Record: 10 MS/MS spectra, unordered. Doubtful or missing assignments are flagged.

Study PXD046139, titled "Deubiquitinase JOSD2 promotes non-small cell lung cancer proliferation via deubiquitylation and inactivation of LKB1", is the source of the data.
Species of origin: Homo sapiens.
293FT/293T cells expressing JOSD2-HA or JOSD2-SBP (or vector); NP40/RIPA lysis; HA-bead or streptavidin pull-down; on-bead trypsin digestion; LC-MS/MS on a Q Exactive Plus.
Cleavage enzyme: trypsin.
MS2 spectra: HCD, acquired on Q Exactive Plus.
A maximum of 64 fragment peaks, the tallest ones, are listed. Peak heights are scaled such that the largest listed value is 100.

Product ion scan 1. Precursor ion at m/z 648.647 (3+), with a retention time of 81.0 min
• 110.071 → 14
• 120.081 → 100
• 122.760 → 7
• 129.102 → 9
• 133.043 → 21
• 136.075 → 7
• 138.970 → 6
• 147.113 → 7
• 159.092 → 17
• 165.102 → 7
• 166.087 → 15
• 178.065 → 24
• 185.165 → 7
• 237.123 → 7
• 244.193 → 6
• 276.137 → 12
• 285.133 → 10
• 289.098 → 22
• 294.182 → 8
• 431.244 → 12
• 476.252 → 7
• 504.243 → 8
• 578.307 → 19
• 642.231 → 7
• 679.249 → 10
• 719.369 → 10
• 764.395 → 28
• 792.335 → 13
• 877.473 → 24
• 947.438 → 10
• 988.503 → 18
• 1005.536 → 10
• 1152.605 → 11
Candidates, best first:
1) C[Carbamidomethyl]QFAN[Deamidated]GIFQLWFHFK (0.95)
Annotation: 110.071 (immonium H) | 120.081 (immonium F) | 129.102 (y1-H2O+) | 133.043 (a1+) | 147.113 (y1+) | 159.092 (immonium W) | 276.137 (QF internal) | 285.133 (FH internal) | 289.098 (b2+) | 294.182 (y2+) | 431.244 (y3+) | 578.307 (y4+) | 679.249 (b6+) | 719.369 (y11++) | 764.395 (y5+) | 792.335 (b7+) | 877.473 (y6+) | 988.503 (y7-NH3+) | 1005.536 (y7+) | 1152.605 (y8+)

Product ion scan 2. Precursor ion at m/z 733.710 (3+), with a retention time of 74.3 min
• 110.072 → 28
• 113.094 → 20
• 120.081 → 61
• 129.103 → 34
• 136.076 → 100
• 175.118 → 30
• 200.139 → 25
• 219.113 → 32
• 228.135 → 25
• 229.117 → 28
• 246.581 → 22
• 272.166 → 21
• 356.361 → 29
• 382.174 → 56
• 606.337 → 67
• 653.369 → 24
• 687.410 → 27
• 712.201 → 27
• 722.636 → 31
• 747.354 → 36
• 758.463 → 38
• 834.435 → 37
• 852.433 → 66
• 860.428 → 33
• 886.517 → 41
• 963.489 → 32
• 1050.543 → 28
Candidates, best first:
1) FAYLPPSGSITTEDLGNFIR via the M+1 peak (0.90)
Annotation: 120.081 (immonium F) | 136.076 (immonium Y) | 175.118 (y1+) | 219.113 (b2+) | 229.117 (DL internal) | 382.174 (b3+) | 606.337 (y5+) | 834.435 (y7+) | 852.433 (y16++) | 963.489 (y8+)

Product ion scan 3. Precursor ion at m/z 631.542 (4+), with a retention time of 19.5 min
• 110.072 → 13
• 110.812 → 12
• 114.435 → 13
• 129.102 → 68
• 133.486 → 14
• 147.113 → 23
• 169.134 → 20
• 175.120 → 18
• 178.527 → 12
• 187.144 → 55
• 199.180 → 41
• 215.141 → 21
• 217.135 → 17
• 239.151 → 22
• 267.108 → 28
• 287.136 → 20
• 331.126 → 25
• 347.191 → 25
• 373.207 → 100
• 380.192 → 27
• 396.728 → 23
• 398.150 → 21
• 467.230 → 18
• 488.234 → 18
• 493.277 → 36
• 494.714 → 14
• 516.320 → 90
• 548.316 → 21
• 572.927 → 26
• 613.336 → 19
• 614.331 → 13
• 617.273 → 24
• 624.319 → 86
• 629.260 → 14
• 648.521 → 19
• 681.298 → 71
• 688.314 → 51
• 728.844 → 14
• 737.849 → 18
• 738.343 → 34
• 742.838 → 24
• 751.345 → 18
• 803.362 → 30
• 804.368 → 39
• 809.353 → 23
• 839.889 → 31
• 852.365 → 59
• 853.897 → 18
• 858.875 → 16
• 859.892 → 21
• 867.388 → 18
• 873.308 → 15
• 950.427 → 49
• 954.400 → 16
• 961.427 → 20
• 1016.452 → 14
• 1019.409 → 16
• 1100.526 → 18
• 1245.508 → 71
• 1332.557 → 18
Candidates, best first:
1) ILEHMPVSN[Deamidated]QKPDTDEAEDPEK (0.90)
2) ILEHMPVSNQ[Deamidated]KPDTDEAEDPEK (0.05)
Too few site-determining ions to place the modification firmly.
Annotation (top candidate): 110.072 (immonium H) | 129.102 (y1-H2O+) | 147.113 (y1+) | 199.180 (a2+) | 331.126 (SN[Deamidated]Q internal) | 373.207 (y3+) | 380.192 (LEH internal) | 398.150 (EHM internal) | 488.234 (y4+) | 493.277 (b4+) | 617.273 (y5+) | 624.319 (b5+) | 688.314 (y6+) | 852.365 (y15++) | 853.897 (b15++) | 950.427 (y17++) | 1245.508 (y11+)

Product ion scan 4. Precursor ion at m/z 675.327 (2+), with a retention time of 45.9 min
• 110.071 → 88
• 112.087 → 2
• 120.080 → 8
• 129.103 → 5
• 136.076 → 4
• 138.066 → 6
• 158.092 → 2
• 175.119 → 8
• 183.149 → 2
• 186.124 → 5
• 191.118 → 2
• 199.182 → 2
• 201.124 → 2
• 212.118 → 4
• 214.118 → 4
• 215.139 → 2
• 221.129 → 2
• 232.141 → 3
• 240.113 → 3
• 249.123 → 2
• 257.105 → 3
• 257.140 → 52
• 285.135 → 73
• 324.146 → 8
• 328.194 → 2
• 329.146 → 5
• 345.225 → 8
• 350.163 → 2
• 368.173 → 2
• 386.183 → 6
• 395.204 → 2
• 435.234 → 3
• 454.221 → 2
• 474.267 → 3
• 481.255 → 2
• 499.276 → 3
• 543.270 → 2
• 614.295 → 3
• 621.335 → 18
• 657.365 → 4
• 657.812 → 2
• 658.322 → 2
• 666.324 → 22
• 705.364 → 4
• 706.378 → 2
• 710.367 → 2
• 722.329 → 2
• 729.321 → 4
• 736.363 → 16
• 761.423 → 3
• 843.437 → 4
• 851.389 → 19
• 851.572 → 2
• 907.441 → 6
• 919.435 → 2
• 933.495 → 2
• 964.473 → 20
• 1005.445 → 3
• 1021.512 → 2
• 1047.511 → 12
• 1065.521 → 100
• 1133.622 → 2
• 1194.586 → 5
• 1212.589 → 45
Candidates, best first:
1) HFTIDDFEIGR (0.99)
Annotation: 110.071 (immonium H) | 112.087 (immonium R-NH3) | 120.080 (immonium F) | 158.092 (y1-NH3+) | 175.119 (y1+) | 215.139 (TI internal) | 221.129 (FT-CO internal) | 232.141 (y2+) | 249.123 (FT internal) | 257.140 (a2+) | 285.135 (b2+) | 328.194 (y3-NH3+) | 345.225 (y3+) | 368.173 (b3-H2O+) | 386.183 (b3+) | 474.267 (y4+) | 481.255 (b4-H2O+) | 614.295 (b5+) | 621.335 (y5+) | 666.324 (prec-H2O++) | 729.321 (b6+) | 736.363 (y6+) | 851.389 (y7+) | 964.473 (y8+) | 1047.511 (y9-H2O+) | 1065.521 (y9+) | 1194.586 (y10-H2O+) | 1212.589 (y10+)

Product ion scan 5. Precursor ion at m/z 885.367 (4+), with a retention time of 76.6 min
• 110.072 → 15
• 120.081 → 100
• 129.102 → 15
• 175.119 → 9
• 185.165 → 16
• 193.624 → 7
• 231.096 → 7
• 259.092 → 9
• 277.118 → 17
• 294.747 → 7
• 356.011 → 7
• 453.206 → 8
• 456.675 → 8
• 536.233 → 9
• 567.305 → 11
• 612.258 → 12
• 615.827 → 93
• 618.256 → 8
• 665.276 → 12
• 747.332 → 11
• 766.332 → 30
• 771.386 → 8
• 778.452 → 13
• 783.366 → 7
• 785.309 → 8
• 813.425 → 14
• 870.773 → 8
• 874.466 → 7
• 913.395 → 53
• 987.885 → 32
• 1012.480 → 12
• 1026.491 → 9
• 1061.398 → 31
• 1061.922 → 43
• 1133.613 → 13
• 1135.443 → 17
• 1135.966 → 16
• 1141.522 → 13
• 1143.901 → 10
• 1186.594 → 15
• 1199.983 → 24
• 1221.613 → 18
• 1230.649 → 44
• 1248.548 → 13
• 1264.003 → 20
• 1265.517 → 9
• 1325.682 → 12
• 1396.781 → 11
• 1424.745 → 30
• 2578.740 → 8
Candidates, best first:
1) GSHC[Carbamidomethyl]AVSDVEMQEHYDEFFEEVFTEMEEK (0.90)
Annotation: 110.072 (immonium H) | 120.081 (immonium F) | 129.102 (y1-H2O+) | 536.233 (y4+) | 612.258 (b6+) | 665.276 (y5+) | 766.332 (y6+) | 913.395 (b9+) | 987.885 (b17++) | 1012.480 (y8+) | 1061.398 (b18++) | 1141.522 (y9+) | 1264.003 (b21++)

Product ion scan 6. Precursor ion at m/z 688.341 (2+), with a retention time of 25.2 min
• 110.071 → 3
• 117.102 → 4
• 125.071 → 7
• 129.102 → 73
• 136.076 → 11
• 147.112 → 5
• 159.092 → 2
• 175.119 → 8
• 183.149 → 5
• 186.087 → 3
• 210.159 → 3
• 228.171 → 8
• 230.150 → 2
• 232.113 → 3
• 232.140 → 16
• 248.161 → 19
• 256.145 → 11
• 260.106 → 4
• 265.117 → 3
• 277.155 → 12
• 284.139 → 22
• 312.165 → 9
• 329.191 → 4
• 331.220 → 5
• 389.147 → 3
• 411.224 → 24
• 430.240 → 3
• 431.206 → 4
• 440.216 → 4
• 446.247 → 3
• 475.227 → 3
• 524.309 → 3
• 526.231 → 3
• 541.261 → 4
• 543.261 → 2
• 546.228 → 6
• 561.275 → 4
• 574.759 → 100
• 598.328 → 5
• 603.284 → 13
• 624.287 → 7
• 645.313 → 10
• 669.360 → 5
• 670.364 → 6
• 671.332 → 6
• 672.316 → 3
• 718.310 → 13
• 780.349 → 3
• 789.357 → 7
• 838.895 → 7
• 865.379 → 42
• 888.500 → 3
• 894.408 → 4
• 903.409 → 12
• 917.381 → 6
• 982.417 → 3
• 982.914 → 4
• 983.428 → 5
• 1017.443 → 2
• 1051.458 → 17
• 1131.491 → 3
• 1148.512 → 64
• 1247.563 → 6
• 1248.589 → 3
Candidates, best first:
1) KVPWFDQQN[Deamidated]GR (0.90)
2) KVPWFDQQ[Deamidated]NGR (0.05)
Too few site-determining ions to place the modification firmly.
Annotation (top candidate): 159.092 (immonium W) | 175.119 (y1+) | 210.159 (b2-H2O+) | 228.171 (b2+) | 232.140 (y2+) | 256.145 (PW-CO internal) | 284.139 (PW internal) | 431.206 (PWF internal) | 475.227 (y4+) | 526.231 (y8++) | 574.759 (y9++) | 603.284 (y5+) | 624.287 (y10++) | 718.310 (y6+) | 865.379 (y7+) | 1051.458 (y8+) | 1131.491 (y9-NH3+) | 1148.512 (y9+)

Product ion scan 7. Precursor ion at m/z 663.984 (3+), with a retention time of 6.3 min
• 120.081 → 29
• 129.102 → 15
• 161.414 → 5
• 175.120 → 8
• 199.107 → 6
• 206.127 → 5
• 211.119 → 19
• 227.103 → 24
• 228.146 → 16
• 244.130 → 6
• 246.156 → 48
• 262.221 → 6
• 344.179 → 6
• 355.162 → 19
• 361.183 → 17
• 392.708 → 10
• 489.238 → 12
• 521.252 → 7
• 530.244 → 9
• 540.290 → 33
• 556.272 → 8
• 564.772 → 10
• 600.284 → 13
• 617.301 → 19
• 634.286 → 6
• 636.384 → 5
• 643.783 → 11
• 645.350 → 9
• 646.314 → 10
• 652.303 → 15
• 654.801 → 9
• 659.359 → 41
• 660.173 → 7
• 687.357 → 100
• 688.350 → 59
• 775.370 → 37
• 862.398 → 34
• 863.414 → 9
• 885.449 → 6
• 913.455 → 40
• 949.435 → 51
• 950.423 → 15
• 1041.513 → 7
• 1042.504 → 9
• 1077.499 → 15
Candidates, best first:
1) ARPSQFPEQSSSAQQN[Deamidated]AR (0.99)
Annotation: 120.081 (immonium F) | 175.120 (y1+) | 199.107 (PE-CO internal) | 211.119 (b2-NH3+) | 227.103 (PE internal) | 228.146 (b2+) | 246.156 (y2+) | 344.179 (b6++) | 355.162 (PEQ internal) | 361.183 (y3+) | 392.708 (b7++) | 489.238 (y4+) | 521.252 (b9++) | 530.244 (y10-H2O++) | 540.290 (b5+) | 564.772 (b10++) | 600.284 (y5-NH3+) | 617.301 (y5+) | 643.783 (y12-NH3++) | 652.303 (y12++) | 659.359 (a6+) | 687.357 (b6+) | 775.370 (y7+) | 862.398 (y8+) | 913.455 (b8+) | 949.435 (y9+) | 1041.513 (b9+) | 1077.499 (y10+)

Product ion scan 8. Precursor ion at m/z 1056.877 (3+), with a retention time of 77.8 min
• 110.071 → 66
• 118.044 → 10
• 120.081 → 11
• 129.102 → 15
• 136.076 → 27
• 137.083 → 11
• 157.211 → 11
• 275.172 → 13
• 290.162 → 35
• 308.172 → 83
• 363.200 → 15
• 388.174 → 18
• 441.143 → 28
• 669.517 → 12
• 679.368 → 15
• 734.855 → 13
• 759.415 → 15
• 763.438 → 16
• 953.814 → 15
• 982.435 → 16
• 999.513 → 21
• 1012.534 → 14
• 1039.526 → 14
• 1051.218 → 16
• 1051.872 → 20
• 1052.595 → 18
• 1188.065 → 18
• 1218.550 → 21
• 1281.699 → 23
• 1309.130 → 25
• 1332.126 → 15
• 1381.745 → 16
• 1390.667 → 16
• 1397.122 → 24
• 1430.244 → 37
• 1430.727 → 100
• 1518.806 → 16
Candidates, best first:
1) GLHPEYNFTSQYLVHVNDLFLQYIQK via the M+2 peak (0.80)
2) GLHPEYNFTSQYLVHVN[Deamidated]DLFLQYIQK via the M+1 peak (0.05)
3) another sequence or form (0.15)
Deamidation and a 13C precursor both add about 1 Da.
Annotation (top candidate): 110.071 (immonium H) | 120.081 (immonium F) | 129.102 (y1-H2O+) | 136.076 (immonium Y) | 275.172 (y2+) | 290.162 (b3-H2O+) | 308.172 (b3+) | 679.368 (y5+) | 759.415 (y12++) | 953.814 (y23+++) | 1052.595 (y8+) | 1188.065 (b20++) | 1281.699 (y10+) | 1430.244 (y23++)

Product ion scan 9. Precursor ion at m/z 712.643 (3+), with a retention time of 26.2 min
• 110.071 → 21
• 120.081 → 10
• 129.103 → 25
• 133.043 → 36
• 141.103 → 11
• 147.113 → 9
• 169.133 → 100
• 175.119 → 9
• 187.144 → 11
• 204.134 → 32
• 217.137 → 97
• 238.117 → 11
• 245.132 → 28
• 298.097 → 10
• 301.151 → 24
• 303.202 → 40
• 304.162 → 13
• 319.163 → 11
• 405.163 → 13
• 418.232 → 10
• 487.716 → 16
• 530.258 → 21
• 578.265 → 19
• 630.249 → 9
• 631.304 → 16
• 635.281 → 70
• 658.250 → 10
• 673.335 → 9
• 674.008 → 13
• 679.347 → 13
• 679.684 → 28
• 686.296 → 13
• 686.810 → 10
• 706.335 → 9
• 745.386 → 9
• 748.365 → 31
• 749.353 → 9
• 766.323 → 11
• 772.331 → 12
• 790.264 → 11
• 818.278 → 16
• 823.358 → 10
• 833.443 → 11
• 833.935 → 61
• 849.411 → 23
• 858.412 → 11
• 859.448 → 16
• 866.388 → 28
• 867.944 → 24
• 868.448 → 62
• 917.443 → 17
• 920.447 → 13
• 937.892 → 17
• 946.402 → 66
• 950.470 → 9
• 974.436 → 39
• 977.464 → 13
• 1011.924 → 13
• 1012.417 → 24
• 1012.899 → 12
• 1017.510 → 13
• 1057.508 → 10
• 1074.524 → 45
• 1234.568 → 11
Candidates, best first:
1) LMC[Carbamidomethyl]SLC[Carbamidomethyl]HC[Carbamidomethyl]PGATIGC[Carbamidomethyl]DVK[Carbamidomethyl] (0.35)
2) LMC[Carbamidomethyl]SLC[Carbamidomethyl]HC[Carbamidomethyl]PGATIGC[Carbamidomethyl]D[Carbamidomethyl]VK (0.20)
3) another sequence or form (0.45)
Too few site-determining ions to place the modification firmly.
Annotation (top candidate): 110.071 (immonium H) | 133.043 (immonium C(cam)) | 204.134 (y1+) | 217.137 (a2+) | 245.132 (b2+) | 298.097 (C[Carbamidomethyl]H internal) | 303.202 (y2+) | 405.163 (b3+) | 418.232 (y3+) | 578.265 (y4+) | 635.281 (y5+) | 748.365 (y6+) | 766.323 (y13++) | 849.411 (y7+) | 866.388 (y15++) | 920.447 (y8+) | 937.892 (y16-NH3++) | 946.402 (y16++) | 977.464 (y9+) | 1011.924 (y17++) | 1012.417 (y17++ M+1) | 1057.508 (y10-NH3+) | 1074.524 (y10+) | 1234.568 (y11+)

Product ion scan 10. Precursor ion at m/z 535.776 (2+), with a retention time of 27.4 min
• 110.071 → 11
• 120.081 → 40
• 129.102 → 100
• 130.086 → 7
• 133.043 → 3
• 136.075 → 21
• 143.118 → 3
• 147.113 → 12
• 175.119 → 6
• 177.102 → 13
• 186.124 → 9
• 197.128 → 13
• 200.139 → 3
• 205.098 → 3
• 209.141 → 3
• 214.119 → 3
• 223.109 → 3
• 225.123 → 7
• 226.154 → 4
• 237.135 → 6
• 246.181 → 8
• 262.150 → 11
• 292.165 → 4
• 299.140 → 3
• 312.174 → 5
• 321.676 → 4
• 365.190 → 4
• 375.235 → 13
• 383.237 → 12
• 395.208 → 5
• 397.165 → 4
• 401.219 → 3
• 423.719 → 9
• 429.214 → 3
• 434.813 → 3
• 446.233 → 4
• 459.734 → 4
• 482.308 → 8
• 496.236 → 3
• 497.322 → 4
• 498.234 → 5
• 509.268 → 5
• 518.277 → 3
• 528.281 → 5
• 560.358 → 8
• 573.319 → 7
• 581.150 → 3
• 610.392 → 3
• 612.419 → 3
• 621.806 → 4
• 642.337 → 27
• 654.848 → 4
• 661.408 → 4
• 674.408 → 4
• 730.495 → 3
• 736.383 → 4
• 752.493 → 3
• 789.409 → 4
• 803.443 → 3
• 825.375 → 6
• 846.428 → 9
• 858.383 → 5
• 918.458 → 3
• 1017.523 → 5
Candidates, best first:
1) [Glu->pyro-Glu]-ELGFC[Carbamidomethyl]VHVK (0.70)
2) another sequence or form (0.30)
Annotation: 110.071 (immonium H) | 120.081 (immonium F) | 129.102 (y1-H2O+) | 130.086 (y1-NH3+) | 133.043 (immonium C(cam)) | 147.113 (y1+) | 197.128 (a2+) | 225.123 (b2+) | 246.181 (y2+) | 321.676 (y5++) | 383.237 (y3+) | 395.208 (y6++) | 397.165 (C[Carbamidomethyl]VH internal) | 401.219 (a4+) | 423.719 (y7++) | 429.214 (b4+) | 482.308 (y4+) | 496.236 (C[Carbamidomethyl]VHV internal) | 642.337 (y5+) | 789.409 (y6+) | 825.375 (b7+) | 846.428 (y7+)